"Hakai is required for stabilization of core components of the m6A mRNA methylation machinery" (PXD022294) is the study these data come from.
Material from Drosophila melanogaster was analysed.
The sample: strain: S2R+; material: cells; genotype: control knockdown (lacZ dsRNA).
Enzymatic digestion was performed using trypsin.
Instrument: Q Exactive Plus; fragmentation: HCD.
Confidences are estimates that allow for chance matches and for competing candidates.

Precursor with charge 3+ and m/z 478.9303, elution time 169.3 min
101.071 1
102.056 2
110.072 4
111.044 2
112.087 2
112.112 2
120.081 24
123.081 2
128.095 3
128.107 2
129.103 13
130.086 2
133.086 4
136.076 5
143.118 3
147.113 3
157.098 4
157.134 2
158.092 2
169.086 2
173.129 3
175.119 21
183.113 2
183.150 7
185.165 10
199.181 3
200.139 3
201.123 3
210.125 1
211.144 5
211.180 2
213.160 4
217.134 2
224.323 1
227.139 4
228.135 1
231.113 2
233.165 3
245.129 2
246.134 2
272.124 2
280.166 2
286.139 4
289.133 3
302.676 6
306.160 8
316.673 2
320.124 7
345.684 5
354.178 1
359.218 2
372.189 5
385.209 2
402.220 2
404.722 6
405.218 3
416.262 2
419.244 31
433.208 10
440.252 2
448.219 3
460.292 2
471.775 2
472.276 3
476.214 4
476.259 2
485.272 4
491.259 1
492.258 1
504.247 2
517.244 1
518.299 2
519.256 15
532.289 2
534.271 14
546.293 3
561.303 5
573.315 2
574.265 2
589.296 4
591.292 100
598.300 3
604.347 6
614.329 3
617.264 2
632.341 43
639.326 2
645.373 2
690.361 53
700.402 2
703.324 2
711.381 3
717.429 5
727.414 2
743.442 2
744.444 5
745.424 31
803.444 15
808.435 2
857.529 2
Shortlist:
- AKGDFILVGDLMR (99%)
PTMs: none
Precursor error: -0.7 ppm
Matched intensity: 73%
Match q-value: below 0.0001
Protein's organism: Drosophila melanogaster
Precursor neutral mass: 1433.769 Da
Ions assigned: y5 at 591.29; y6 at 690.36; b6 at 632.34; b7 at 745.42; y3 at 419.24; b3-H2O^2 at 120.08; y1 at 175.12; b5 at 519.26; y7 at 803.44; y4 at 534.27; internal VG-CO at 129.10; internal LV-CO at 185.17; internal GDFI at 433.21; y2 at 306.16; internal GDF at 320.12; a6 at 604.35; b4 at 372.19; y6^2 at 345.68; a7 at 717.43; internal GDL at 286.14; internal VG at 157.10; internal LV at 213.16; b6-H2O at 614.33; y2-NH3 at 289.13; b2 at 200.14; internal KGDF at 448.22; internal VGD at 272.12; b6^2 at 316.67; imm. R-NH3 at 112.09; y1-NH3 at 158.09; y5-NH3 at 574.27; b2-NH3 at 183.11; internal LVGD at 385.21; b7-H2O at 727.41; y3^2 at 210.13; a5 at 491.26; y4-NH3 at 517.24; b4-H2O at 354.18